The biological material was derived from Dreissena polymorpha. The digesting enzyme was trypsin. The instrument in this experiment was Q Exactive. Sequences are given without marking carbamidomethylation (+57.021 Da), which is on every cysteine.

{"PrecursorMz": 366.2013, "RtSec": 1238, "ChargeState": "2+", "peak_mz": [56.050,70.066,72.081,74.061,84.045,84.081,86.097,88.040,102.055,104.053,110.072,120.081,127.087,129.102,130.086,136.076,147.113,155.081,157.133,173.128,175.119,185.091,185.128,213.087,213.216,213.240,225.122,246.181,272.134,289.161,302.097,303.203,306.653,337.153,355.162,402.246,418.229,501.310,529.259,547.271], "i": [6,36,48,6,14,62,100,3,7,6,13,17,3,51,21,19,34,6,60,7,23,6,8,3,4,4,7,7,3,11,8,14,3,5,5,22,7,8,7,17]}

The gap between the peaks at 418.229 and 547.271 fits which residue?
The distance between the peaks is 129.042, which fits the residue mass of glutamate (E), 129.043.

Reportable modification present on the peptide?
Nope.

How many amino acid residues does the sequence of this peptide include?
Residues: 7.

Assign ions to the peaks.
72.081 V immonium | 84.045 E-H2O immonium | 84.081 K-NH3 immonium | 86.097 L/I immonium | 88.040 D immonium | 102.055 E immonium | 129.102 y(1)-H2O | 130.086 y(1)-NH3 | 147.113 y(1) | 157.133 a(2) | 185.128 b(2) | 246.181 y(2) | 302.097 EDG internal | 303.203 y(3) | 418.229 y(4) | 529.259 y(5)-H2O | 547.271 y(5)

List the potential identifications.
1. ALEDGVK	almost certain, 99%

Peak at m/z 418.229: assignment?
m/z 418.229 = y(4); the last 4 residues (DGVK), charge 1+.

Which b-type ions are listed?
b2.

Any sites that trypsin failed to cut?
Missed sites: 0.

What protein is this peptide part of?
Tetraspanin (DPMN_049050, A0A9D4K2K8), residues 122 to 128.